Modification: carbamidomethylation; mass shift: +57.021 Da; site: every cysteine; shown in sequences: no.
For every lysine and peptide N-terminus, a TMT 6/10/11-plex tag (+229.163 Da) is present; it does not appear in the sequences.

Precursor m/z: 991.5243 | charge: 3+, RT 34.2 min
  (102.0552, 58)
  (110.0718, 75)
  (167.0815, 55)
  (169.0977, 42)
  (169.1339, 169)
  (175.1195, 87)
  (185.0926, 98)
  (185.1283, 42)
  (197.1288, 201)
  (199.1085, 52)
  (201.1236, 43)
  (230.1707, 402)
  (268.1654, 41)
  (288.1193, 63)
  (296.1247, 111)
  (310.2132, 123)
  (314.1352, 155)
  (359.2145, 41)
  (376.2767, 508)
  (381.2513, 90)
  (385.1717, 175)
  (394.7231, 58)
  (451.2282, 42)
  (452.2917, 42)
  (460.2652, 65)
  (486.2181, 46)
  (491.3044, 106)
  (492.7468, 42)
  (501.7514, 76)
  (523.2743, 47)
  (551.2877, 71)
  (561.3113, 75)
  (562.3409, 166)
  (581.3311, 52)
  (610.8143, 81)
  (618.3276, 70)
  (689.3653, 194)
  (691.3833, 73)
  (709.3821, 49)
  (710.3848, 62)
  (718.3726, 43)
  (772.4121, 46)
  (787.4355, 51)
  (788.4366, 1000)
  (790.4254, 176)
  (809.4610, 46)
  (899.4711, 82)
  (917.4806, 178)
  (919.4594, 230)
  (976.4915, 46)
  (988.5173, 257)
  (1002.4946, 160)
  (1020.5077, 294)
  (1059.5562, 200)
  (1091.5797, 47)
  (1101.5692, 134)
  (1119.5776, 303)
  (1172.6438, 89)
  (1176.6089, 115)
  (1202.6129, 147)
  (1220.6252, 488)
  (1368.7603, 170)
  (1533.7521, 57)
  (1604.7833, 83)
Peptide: TETGATETVTPSEAPVLAAEPEADK
Estimated probability: 90%
Modified residues: only the fixed ones
Molecular formula: C122[13C]8H212N28[15N]2O48
Calculated monoisotopic mass: 2971.5279 Da
Mass error: +7.8 ppm
Bond coverage: 19 of 24
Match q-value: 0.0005
Neutral mass: 2971.551 Da
Fragment ions: 376.2767 [y1]; 491.3044 [y2]; 562.3409 [y3]; 691.3833 [y4]; 788.4366 [y5]; 394.7231 [y5²⁺]; 917.4806 [y6]; 988.5173 [y7]; 1059.5562 [y8]; 1172.6438 [y9]; 1368.7603 [y11]; 460.2652 [b2]; 561.3113 [b3]; 618.3276 [b4]; 689.3653 [b5]; 919.4594 [b7]; 1020.5077 [b8]; 1119.5776 [b9]; 1220.6252 [b10]; 1533.7521 [b13]; 1604.7833 [b14]; 899.4711 [y6-H2O]; 772.4121 [b6-H2O]; 1002.4946 [b8-H2O]; 1101.5692 [b9-H2O]; 1202.6129 [b10-H2O]; 1091.5797 [a9]; 167.0815 [int(PS-H2O)]; 169.0977 [int(AP)]; 169.1339 [int(PV-CO)]; 185.0926 [int(PS)]; 185.1283 [int(LA)]; 197.1288 [int(PV)]; 199.1085 [int(TP)]; 201.1236 [int(TV)]; 268.1654 [int(APV)]; 288.1193 [int(ETG)]; 296.1247 [int(PSE-H2O)]; 310.2132 [int(PVL)]; 314.1352 [int(PSE)]; 381.2513 [int(APVL)]; 385.1717 [int(PSEA)]; 581.3311 [int(PVLAAE)]; 102.0552 [immonium E]; 230.1707 [cleaved tag]

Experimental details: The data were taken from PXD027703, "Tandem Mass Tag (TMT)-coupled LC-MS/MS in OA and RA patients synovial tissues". Organism(s): Homo sapiens. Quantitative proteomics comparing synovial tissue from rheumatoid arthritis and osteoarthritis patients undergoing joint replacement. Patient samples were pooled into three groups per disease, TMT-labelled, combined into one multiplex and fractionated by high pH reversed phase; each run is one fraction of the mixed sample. Sample conditions: run type: fraction series; material: synovial tissue; mixed groups: rheumatoid arthritis pools and osteoarthritis pools; extract: high pH reversed-phase peptide fraction. Protease for the digest: trypsin. The peptide ions were fragmented by HCD; the mass spectrometer was Q Exactive.